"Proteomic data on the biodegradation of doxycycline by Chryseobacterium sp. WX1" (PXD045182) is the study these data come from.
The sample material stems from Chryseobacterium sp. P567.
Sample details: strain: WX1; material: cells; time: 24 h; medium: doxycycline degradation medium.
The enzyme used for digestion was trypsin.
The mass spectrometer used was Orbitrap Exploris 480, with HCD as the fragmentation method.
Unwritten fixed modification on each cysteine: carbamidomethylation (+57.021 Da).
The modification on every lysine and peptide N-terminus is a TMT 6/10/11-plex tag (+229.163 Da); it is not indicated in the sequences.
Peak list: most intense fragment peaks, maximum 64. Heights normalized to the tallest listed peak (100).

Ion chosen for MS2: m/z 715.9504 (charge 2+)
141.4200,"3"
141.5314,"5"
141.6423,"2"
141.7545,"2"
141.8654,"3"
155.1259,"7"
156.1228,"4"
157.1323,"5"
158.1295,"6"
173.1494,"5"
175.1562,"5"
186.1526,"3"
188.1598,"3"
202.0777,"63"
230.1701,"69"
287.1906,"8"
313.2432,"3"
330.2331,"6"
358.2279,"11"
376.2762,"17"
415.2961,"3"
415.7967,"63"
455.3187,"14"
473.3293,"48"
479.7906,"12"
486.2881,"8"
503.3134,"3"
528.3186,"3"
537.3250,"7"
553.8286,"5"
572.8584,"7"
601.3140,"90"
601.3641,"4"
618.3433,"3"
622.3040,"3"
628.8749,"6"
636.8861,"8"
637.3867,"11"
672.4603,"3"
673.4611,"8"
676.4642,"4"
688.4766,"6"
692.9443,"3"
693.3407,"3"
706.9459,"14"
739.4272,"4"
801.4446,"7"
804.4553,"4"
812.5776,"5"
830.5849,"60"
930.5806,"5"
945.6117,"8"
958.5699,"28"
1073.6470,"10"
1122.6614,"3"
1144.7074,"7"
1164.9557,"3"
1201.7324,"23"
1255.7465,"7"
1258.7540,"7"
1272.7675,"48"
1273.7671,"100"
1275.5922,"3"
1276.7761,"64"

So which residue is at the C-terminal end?
K (lysine).

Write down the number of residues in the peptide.
It has 7 residues.

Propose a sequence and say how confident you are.
GAQDKPK
Conf.: confident, 98%

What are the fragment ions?
230.1701 is tag ion | 287.1906 is b1 | 330.2331 is a2 | 358.2279 is b2 | 376.2762 is y1 | 455.3187 is y2-18 | 473.3293 is y2 | 479.7906 is b5(2+) | 486.2881 is b3 | 528.3186 is b6(2+) | 572.8584 is y6(2+) | 601.3140 is b4 | 706.9459 is p-18(2+) | 812.5776 is y3-18 | 830.5849 is y3 | 930.5806 is a5 | 945.6117 is y4 | 958.5699 is b5 | 1144.7074 is y6